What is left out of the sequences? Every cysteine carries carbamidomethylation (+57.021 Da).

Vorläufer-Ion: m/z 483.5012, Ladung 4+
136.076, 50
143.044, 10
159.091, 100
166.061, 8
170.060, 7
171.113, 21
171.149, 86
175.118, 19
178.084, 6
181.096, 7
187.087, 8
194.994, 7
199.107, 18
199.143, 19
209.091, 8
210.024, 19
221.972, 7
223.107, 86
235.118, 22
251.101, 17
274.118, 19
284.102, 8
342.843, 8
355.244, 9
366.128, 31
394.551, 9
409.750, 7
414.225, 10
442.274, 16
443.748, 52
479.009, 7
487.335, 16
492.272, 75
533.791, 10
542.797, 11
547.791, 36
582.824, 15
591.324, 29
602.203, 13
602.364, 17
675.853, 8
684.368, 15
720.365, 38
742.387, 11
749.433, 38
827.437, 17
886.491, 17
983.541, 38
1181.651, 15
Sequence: VVSYDWPTPHFDALKR, probability 99%
Mods: none
Formula: C91H131N23O24
Mass error: +1.0 ppm
Matched intensity: 74%
Bonds covered: 10 of 15
Neutral mass: 1929.976 Da
Residues whose order the peaks leave open: S3-D5, A13-K15
Annotated peaks: {"y1+": 175.118, "y4+": 487.335, "y5+": 602.364, "y6+": 749.433, "y7+": 886.491, "y7++": 443.748, "y8+": 983.541, "y8++": 492.272, "y9++": 542.797, "y10+": 1181.651, "y10++": 591.324, "y10+++": 394.551, "y11++": 684.368, "b2+": 199.143, "y9-H2O++": 533.791, "y11-NH3++": 675.853, "a2+": 171.149, "int PT-CO": 171.113, "int PT-H2O": 181.096, "int PT": 199.107, "int SY-CO": 223.107, "int PH": 235.118, "int SY": 251.101, "int SYD": 366.128, "imm Y": 136.076, "imm W": 159.091}

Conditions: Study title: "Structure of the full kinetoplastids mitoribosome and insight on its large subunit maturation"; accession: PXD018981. The study covers Leishmania tarentolae and Trypanosoma cruzi cruzi. Digested with trypsin. For these measurements the instrument was Q Exactive.